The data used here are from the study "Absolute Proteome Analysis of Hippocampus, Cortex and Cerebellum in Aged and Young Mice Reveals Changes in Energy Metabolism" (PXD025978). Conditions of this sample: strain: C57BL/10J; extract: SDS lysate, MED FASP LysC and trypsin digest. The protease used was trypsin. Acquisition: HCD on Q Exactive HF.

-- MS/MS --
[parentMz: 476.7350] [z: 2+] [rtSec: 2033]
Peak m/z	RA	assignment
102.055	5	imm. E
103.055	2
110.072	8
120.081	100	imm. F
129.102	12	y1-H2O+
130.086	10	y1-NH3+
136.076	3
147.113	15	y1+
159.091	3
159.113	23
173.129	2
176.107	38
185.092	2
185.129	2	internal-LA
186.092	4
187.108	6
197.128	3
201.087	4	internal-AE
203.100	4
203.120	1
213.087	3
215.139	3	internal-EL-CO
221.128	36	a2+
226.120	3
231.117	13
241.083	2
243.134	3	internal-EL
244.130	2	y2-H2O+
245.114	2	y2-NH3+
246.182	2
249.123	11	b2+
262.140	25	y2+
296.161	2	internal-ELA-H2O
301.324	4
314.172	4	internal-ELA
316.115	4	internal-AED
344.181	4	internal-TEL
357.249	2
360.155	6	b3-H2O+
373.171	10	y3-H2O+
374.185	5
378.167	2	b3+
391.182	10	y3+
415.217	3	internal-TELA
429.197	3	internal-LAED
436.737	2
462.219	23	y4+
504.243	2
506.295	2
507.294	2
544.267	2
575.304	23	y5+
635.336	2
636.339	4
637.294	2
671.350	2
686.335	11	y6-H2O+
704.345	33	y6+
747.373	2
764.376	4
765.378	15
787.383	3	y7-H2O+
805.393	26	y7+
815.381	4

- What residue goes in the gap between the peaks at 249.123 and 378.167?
  A gap of 129.044 fits glutamate (E), residue mass 129.043.

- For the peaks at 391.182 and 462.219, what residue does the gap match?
  The interval measures 71.037 and matches alanine (A), residue mass 71.037.

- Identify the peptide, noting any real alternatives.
  FTELAEDK
Confidence in the match: 99%
Runners-up: n/a

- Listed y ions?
  y1, y2, y3, y4, y5, y6 and y7.

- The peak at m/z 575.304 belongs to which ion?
  m/z 575.304 is labelled y5+, which refers to the last 5 residues (LAEDK), charge 1+.

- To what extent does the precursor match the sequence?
  The computed m/z is 476.7347; the error is therefore +0.5 ppm.